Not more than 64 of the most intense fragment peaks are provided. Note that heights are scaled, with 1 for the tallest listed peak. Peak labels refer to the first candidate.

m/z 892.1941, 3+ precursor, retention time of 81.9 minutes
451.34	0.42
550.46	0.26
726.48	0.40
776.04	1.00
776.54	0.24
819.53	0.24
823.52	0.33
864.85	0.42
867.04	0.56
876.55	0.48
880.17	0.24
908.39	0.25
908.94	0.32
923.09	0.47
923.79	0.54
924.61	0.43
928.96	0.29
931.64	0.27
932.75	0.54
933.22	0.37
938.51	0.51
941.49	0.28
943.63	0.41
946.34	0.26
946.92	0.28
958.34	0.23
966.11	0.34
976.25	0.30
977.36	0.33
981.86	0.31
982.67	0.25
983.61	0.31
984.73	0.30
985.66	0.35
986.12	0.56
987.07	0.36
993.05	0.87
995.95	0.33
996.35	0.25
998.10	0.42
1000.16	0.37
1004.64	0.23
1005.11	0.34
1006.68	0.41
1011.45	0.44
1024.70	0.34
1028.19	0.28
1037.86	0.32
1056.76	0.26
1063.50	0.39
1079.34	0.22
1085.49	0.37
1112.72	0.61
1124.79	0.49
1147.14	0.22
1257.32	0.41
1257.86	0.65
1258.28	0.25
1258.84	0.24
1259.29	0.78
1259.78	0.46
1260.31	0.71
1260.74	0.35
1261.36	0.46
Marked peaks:
451.34 → y1
550.46 → y2
823.52 → y4
1037.86 → y6
1124.79 → y7
1000.16 → y12^2
1056.76 → y13^2
726.48 → b7^2
776.04 → b8^2
819.53 → b9^2
1006.68 → b12^2
1063.50 → b13^2
1112.72 → b14^2
Putative peptide: [+304.2071]-EELTK[+304.2071]NQVSLTC[+57.0215]LVK[+304.2071] (firm, 99%)
Molecular formula: C99[13C]21H207N23[15N]6O35S
Monoisotopic mass: 2673.5557 Da
Mass error: +1.8 ppm
Intensity explained: 22%
Bonds covered: 9 of 14
Order taken from the database: E1-E2, T4-Q7, L10-T11

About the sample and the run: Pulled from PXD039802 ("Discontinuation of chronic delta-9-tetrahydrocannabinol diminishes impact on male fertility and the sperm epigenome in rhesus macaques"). Sample: Macaca mulatta. Experimental condition: run type: fraction series; material: seminal fluid; mixed conditions: pre-THC, moderate THC, heavy THC and post-discontinuation samples plus pooled reference. Proteolysis was carried out with trypsin. The peptides were measured on Orbitrap Fusion. The fragment scans are low resolution (about ±0.5 m/z).